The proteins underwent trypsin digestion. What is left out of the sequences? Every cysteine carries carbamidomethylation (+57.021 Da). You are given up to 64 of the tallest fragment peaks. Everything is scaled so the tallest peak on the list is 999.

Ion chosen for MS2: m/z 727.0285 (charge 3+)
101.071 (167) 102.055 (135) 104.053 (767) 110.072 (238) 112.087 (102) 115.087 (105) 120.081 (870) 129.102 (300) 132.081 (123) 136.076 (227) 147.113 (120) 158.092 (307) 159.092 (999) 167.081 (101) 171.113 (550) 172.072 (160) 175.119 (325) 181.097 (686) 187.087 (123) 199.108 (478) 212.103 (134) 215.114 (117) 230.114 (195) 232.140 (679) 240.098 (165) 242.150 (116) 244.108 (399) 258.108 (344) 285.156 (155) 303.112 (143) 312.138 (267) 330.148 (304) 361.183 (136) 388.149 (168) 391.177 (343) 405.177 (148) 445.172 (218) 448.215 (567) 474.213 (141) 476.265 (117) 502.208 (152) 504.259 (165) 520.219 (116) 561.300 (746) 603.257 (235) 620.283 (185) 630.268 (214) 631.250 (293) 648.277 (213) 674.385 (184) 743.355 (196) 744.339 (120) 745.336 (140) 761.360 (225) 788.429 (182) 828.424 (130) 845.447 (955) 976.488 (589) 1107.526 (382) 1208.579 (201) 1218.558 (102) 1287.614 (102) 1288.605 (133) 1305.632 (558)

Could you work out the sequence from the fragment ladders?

The precursor at m/z 727.0285 with charge 3+ has a neutral mass of 2178.064 Da.

The y-ion series, read from the C-terminus, with a start of 19.018 (water plus a proton):
y1 175.119: +156.101 = R
y2 232.140: +57.021 = G
y3 361.183: +129.043 = E
y4 448.215: +87.032 = S
y5 561.300: +113.085 = L/I
y6 674.385: +113.085 = L/I
y7 788.429: +114.044 = N
y8 845.447: +57.018 = G
y9 976.488: +131.041 = M
y10 1107.526: +131.038 = M
y11 1208.579: +101.053 = T
y12 1305.632: +97.053 = P
Subtract the last y ion from the whole peptide (MH+): 873.44 = a stretch of undetermined residues

b ions: N-terminus first, starting mass one proton (1.007):
b2 258.108: +257.101 = a gap consistent with A + W, or C(+57.02) + P, or E + Q
b3 405.177: +147.069 = F
b5 648.277: +243.100 = a gap consistent with D + Q, or E + N, or G + W
b6 761.360: +113.083 = L/I

Between the cleavages of b 761.360 and y 1305.632, by the precursor mass: 113.09 = L/I

From these steps alone: [gap 257.101]F[gap 243.100]LLPTMMGNLLSEGR. Leu and Ile weigh the same, so both are written L.

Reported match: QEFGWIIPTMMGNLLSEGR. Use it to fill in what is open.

The gap of 257.101 is QE, calculated 257.101.
The gap of 243.100 is GW, calculated 243.101.
The peptide's calculated mass is 2178.060 Da.

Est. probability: 99%
Ions assigned:
immonium W: 159.092
y8: 845.447
immonium F: 120.081
immonium M: 104.053
y5: 561.300
y3²⁺: 181.097
y2: 232.140
y9: 976.488
y4: 448.215
y12: 1305.632
int. PT-CO: 171.113
int. PT: 199.108
int. GW: 244.108
y10: 1107.526
b2: 258.108
int. FGW: 391.177
y1: 175.119
y1-NH3: 158.092
int. PTM: 330.148
b5-NH3: 631.250
int. PTM-H2O: 312.138
b6: 761.360
b4-NH3: 445.172
b5-H2O: 630.268
b5: 648.277
y11: 1208.579
b6-H2O: 743.355
a2: 230.114
a5: 620.283
y6: 674.385
y7: 788.429
b3-NH3: 388.149
a1: 101.071
b2-H2O: 240.098
int. FGWI: 504.259
int. GN: 172.072
int. GNL: 285.156
b3: 405.177
int. MGN: 303.112
y3: 361.183
immonium E: 102.055
y12-NH3: 1288.605
y8-NH3: 828.424
b6-NH3: 744.339
y2-NH3: 215.114
int. EFGW: 520.219
immonium R-NH3: 112.087
y12-H2O: 1287.614